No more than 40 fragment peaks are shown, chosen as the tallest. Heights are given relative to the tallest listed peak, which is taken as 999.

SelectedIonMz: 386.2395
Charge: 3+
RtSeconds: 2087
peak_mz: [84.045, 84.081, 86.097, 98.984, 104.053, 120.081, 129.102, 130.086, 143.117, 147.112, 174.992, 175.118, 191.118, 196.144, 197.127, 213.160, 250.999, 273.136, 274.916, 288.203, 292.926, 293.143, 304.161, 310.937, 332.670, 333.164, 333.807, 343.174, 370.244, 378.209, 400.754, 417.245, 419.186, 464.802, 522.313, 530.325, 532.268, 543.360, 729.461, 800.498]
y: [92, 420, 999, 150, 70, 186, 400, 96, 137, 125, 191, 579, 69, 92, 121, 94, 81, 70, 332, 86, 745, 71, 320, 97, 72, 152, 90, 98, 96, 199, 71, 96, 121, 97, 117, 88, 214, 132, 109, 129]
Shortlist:
* IDKALEALRK (99%)
PTMs: none; Theoretical neutral mass: 1155.6976 Da; Explained intensity: 35%; From protein: Arginine--tRNA ligase (argS, A0ABN3ZG68); Organism: Bacillus atrophaeus; Measured neutral mass: 1155.697 Da; Stretches of unproven order: L5-R9
Labelled peaks: 147.112 (y1 +K) | 729.461 (y6) | 800.498 (y7 +A) | 400.754 (y7^2) | 464.802 (y8^2 +K) | 522.313 (y9^2 +D) | 129.102 (y1-18) | 130.086 (y1-17) | 84.045 (imm(E-18)) | 84.081 (imm(K-17)) | 86.097 (imm(L/I))

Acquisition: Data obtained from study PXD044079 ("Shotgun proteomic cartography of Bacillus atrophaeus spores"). Sample organism: Bacillus atrophaeus ATCC 9372. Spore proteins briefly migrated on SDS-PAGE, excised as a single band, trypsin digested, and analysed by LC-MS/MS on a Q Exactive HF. Sample conditions: strain: ATCC 9372; material: spores; extract: SDS-PAGE single band, trypsin digest. Proteolysis: trypsin. Source instrument: Q Exactive HF.